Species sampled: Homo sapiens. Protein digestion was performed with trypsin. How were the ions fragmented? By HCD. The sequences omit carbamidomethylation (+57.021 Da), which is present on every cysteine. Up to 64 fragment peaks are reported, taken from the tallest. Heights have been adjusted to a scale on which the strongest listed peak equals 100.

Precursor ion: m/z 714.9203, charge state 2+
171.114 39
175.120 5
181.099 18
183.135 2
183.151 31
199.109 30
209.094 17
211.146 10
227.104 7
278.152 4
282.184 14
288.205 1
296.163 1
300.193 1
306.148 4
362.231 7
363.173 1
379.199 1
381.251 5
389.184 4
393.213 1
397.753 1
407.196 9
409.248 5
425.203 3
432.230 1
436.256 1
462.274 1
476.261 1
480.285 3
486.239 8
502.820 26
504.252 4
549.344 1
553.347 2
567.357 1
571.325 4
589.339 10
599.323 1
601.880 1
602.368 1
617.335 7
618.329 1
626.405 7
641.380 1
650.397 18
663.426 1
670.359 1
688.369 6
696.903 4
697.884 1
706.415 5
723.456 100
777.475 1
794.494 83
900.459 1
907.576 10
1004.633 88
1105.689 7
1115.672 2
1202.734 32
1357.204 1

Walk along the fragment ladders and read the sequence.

With m/z 714.9203 and charge 2+, the precursor has a neutral mass of 1427.826 Da.

Here is the y series, read from the C-terminus and starting from water plus a proton (19.018):
y1 175.120: +156.102 = R
y2 288.205: +113.085 = L/I
y? 626.405: +338.200 = a gap of unknown composition
y? 723.456: +97.051 = P
y? 794.494: +71.038 = A
y? 907.576: +113.082 = L/I
y? 1004.633: +97.057 = P
y? 1105.689: +101.056 = T
y? 1202.734: +97.045 = P
Remainder from the last y ion to MH+: 226.10 = maybe E + P; order not shown

The b series is read from the N-terminus and starts from a proton (1.007):
b2 227.104: +226.097 = maybe E + P; order not shown
b4 425.203: +198.099 = maybe P + T; order not shown

Partial sequence: [gap 226.097]PTPLAP[gap 338.200]LR. L is written for L/I.

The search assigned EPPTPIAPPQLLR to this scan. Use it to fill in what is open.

226.097: EP, 226.095 by calculation
338.200: PQL, 338.195 by calculation
The peptide's calculated mass is 1427.814 Da.

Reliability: high
Labelled peaks: 175.12: y(1); 183.15: int(PI-CO); 199.11: a(2); 209.09: b(2)-H2O; 211.15: int(PI); 227.10: b(2); 282.18: int(PIA); 288.21: y(2); 296.16: a(3); 306.15: b(3)-H2O; 362.23: y(6)^2; 393.21: int(PPTP); 397.75: y(7)^2; 407.20: b(4)-H2O; 409.25: int(PTPI); 425.20: b(4); 436.26: int(PPQL); 480.29: int(PTPIA); 502.82: y(9)^2; 504.25: b(5)-H2O; 549.34: int(PPQLL); 553.35: y(10)^2; 617.34: b(6)-H2O; 626.41: y(5); 650.40: y(12)^2; 688.37: b(7)-H2O; 723.46: y(6); 777.48: y(7)-NH3; 794.49: y(7); 907.58: y(8); 1004.63: y(9); 1105.69: y(10); 1202.73: y(11)